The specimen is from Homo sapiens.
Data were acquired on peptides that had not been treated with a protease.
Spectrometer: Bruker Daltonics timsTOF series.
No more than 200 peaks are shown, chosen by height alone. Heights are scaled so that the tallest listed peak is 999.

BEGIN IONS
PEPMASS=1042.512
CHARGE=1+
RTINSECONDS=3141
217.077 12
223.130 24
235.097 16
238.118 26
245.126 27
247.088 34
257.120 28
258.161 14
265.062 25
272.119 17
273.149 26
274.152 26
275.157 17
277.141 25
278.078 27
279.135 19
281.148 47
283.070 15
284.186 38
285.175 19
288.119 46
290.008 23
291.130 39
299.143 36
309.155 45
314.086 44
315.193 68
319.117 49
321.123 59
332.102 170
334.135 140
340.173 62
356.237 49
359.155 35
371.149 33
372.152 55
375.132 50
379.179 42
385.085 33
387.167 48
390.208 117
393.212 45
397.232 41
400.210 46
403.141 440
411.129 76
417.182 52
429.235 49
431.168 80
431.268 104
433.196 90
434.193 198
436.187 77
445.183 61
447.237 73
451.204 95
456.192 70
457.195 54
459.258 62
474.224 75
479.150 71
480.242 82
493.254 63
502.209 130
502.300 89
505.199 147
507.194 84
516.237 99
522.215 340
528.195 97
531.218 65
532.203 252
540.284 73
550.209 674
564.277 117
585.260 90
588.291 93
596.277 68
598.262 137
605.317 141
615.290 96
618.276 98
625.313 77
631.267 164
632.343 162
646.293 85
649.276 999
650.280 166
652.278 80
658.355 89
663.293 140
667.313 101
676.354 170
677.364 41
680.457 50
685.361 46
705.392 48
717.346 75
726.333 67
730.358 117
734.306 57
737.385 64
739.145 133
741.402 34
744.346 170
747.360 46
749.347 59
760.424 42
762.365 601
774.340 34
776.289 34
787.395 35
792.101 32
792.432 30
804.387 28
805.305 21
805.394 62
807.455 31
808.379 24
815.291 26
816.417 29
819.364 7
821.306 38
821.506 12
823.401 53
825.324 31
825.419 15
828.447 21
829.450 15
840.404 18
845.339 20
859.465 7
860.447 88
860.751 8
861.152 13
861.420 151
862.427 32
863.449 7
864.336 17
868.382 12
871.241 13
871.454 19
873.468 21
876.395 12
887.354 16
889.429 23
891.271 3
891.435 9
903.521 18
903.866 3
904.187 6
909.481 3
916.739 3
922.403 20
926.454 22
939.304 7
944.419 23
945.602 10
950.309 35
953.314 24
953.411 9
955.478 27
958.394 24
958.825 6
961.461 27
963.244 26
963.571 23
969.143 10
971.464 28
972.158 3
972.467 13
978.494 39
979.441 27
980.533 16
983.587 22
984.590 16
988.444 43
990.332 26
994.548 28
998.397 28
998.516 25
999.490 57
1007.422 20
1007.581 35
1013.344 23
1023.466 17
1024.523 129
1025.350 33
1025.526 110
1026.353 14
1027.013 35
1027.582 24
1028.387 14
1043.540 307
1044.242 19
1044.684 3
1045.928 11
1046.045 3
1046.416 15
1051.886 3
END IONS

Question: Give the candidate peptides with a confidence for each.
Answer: DTDAFVLVY, probability 0.99

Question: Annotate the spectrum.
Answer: 217.077 [b2], 281.148 [y2], 288.119 [TDA internal], 332.102 [b3], 334.135 [DAF internal], 403.141 [b4], 522.215 [a5], 532.203 [b5-H2O], 550.209 [b5], 631.267 [b6-H2O], 649.276 [b6], 650.280 [b6 isotope], 744.346 [b7-H2O], 762.365 [b7], 861.420 [b8], 862.427 [b8 isotope], 909.481 [y8-H2O]